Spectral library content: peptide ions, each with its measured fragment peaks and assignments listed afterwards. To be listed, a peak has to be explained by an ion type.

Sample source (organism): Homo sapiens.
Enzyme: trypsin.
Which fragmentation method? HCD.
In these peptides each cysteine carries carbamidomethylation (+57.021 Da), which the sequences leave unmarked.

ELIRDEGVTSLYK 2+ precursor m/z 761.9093
129.103 76 y1-H2O
130.087 44 y1-NH3
136.076 97 immonium Y
147.113 100 y1
215.140 12 a2
243.134 10 b2
292.166 14 y2-H2O
310.177 92 y2
423.262 13 y3
498.266 10 b9-H2O(2+)
510.294 12 y4
541.778 20 b10-H2O(2+)
611.340 11 y5
627.349 11 b5
697.393 10 y12(2+)
752.910 38 precursor-H2O(2+)
756.393 15 b6
813.411 20 b7
884.484 12 a8
912.483 37 b8
995.515 16 b9-H2O
1013.529 21 b9
1072.562 14 a10
1082.551 46 b10-H2O
1100.556 75 b10
1185.650 81 a11
1195.625 10 b11-H2O
1213.648 97 b11
1348.710 36 a12
1376.709 47 b12
Confidence: near certain

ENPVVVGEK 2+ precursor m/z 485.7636
102.055 11 a1
129.103 36 y1-H2O
130.086 17 y1-NH3
147.113 42 y1
169.134 33 internal PV-CO
197.129 29 internal PV
226.083 29 b2-H2O
244.093 12 b2
296.198 29 internal PVV
311.173 9 internal NPV
323.136 12 b3-H2O
333.178 39 y3
364.223 45 y7(2+)
422.210 11 b4-H2O
432.248 60 y4
531.316 95 y5
581.332 13 internal PVVVGE
630.386 36 y6
727.437 100 y7
Confidence: near certain

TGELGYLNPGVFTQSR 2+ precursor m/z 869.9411
159.078 4 b2
175.120 5 y1
288.120 21 b3
440.214 5 b5-H2O
491.256 5 y4
593.295 6 a6
603.281 6 b6-H2O
621.297 11 b6
638.329 14 y5
794.416 12 y7
874.439 5 y8-NH3
891.472 100 y8
1005.517 57 y9
1118.600 38 y10
1281.669 15 y11
1338.684 30 y12
Confidence: near certain